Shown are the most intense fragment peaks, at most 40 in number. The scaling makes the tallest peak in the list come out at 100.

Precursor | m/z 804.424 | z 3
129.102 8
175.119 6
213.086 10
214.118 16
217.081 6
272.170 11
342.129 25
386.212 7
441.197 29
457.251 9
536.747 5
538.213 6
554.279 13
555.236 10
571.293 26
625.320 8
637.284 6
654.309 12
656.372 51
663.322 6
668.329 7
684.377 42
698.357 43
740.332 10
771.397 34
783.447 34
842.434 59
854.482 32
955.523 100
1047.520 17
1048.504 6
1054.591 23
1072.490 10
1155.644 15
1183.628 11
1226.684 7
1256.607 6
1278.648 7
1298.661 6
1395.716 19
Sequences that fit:
1) IDKAQGSEENIASLTAVINANPR | near certain
Modifications: none
Elemental formula: C101H171N31O37
Explained intensity: 43%
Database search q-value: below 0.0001
Observed mass: 2410.250 Da
Order not shown by the fragments: I1-N10, S13-L14
Ions assigned:
* 175.119 = y1
* 217.081 = internal SE
* 272.170 = y2
* 386.212 = y3
* 457.251 = y4
* 536.747 = b10(2+)
* 571.293 = y5
* 663.322 = b13-H2O(2+)
* 684.377 = y6
* 783.447 = y7
* 854.482 = y8
* 955.523 = y9
* 1072.490 = b10
* 1155.644 = y11
* 1226.684 = y12
* 1256.607 = b12

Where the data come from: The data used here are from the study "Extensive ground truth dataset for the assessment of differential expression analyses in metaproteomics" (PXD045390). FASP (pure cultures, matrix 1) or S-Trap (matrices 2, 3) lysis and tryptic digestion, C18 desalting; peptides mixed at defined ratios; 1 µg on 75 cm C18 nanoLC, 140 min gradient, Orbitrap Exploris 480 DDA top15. The digesting enzyme was trypsin. The spectra come from Orbitrap Exploris 480, and fragmentation was by HCD.